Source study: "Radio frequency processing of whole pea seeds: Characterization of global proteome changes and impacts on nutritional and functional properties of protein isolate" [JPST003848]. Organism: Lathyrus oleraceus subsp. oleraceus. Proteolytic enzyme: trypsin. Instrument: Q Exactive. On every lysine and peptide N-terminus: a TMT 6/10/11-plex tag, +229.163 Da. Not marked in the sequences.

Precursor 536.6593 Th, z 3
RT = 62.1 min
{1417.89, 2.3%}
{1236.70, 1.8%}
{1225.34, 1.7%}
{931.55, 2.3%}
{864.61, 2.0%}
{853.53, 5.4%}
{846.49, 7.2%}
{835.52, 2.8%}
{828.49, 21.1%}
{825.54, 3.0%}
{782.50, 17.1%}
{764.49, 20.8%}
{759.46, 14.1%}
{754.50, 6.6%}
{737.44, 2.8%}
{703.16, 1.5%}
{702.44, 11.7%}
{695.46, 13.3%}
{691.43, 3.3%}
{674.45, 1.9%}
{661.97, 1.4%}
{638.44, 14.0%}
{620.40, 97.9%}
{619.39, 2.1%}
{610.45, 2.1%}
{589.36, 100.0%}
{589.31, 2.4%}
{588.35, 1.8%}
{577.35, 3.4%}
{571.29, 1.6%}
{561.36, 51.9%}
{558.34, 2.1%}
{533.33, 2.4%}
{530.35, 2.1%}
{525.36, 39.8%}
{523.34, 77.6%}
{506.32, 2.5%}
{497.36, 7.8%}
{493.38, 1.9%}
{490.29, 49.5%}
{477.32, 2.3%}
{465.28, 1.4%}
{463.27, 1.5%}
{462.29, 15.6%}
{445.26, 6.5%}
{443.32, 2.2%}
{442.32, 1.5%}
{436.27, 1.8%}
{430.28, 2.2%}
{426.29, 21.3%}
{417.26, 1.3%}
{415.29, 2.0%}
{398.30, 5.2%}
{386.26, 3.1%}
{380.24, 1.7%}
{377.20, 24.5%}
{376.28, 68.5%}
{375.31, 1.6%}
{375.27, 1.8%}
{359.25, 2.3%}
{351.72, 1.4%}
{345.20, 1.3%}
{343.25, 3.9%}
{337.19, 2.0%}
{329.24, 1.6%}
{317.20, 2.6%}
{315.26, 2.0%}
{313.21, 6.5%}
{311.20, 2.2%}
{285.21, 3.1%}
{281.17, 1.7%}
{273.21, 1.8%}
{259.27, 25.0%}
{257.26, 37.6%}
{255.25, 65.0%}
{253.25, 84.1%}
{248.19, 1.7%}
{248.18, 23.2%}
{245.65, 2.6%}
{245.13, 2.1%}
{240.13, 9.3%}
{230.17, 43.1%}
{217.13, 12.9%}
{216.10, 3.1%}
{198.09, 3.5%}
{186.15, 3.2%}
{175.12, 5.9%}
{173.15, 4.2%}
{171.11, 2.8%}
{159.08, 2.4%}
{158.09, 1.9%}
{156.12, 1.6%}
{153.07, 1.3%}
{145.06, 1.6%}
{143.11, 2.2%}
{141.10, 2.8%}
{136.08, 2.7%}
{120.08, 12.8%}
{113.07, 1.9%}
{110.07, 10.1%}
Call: M(ox)LVIGSAAPFK 99%
Precursor mass error: +2.4 ppm; Matched intensity: 64%; Bonds covered: 10 of 10; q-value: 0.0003; Neutral mass: 1606.956 Da
Peak labels: 120.08: immonium F, 145.06: internal GS, 159.08: internal SA, 171.11: internal IG, 198.09: internal GSA-H2O, 216.10: internal GSA, 217.13: internal PF-CO, 230.17: whole tag, 240.13: internal AAP, 245.13: internal PF, 359.25: y_1-NH3, 376.28: y_1, 377.20: b_1, 426.29: b_2-CH4SO, 462.29: a_2, 490.29: b_2, 506.32: y_2-NH3, 523.34: y_2, 525.36: b_3-CH4SO, 561.36: a_3, 589.36: b_3, 620.40: y_3, 638.44: b_4-CH4SO, 674.45: a_4, 691.43: y_4, 695.46: b_5-CH4SO, 702.44: b_4, 759.46: b_5, 782.50: b_6-CH4SO, 828.49: b_6-H2O, 846.49: b_6, 853.53: b_7-CH4SO